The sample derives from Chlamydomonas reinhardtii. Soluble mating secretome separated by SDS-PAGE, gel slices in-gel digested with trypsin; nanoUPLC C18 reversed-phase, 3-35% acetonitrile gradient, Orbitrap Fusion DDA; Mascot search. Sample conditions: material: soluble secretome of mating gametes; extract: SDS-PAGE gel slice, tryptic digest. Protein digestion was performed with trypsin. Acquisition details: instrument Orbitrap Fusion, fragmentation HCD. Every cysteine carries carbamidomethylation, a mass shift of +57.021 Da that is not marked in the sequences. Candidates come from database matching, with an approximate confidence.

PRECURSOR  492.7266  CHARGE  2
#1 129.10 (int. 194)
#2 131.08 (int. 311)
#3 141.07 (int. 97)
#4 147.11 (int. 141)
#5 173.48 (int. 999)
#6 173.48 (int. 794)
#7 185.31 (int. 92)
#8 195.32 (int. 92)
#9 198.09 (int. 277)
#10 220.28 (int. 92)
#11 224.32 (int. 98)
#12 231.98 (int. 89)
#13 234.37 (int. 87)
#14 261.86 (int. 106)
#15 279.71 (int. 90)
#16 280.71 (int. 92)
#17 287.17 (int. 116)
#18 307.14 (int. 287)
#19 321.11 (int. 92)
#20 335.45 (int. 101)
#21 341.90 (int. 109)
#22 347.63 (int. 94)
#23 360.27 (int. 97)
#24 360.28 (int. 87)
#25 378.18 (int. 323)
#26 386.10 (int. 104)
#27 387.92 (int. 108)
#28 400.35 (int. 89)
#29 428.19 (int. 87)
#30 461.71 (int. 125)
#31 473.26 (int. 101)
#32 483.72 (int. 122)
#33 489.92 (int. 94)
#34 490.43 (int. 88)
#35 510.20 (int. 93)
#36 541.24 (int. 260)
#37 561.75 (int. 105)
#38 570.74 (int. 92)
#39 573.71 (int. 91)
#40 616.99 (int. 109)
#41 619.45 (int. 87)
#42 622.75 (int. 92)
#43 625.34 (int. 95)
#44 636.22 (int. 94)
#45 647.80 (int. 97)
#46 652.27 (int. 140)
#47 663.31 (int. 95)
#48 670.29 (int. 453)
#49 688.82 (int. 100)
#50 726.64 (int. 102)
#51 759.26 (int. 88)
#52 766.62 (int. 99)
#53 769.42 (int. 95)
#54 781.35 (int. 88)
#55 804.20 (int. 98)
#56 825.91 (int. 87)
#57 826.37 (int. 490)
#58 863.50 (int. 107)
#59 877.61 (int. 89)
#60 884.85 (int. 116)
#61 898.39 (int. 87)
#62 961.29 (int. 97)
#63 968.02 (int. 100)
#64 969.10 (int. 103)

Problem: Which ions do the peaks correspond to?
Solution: y1 +K = 147.11 | y2 +C = 307.14 | y3 +A = 378.18 | y4 +Y = 541.24 | y5 +E = 670.29 | y7 +GV = 826.37 | y1-H2O = 129.10 | y5-H2O = 652.27 | b2-H2O = 141.07 | b3-H2O = 198.09 | a2 = 131.08 | prec-H2O(2+) = 483.72

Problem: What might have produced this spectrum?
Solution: GTGVEYACK, 99%

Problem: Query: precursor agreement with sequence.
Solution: We calculate m/z 492.7264, so the error is +0.4 ppm.

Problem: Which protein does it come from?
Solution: Gliding motility related CaM kinase (CHLRE_16g665364v5, Q6V8K6), residues 207 to 215.

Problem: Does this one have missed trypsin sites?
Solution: Missed cleavages: none.

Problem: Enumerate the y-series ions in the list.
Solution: y1, y2, y3, y4, y5 and y7.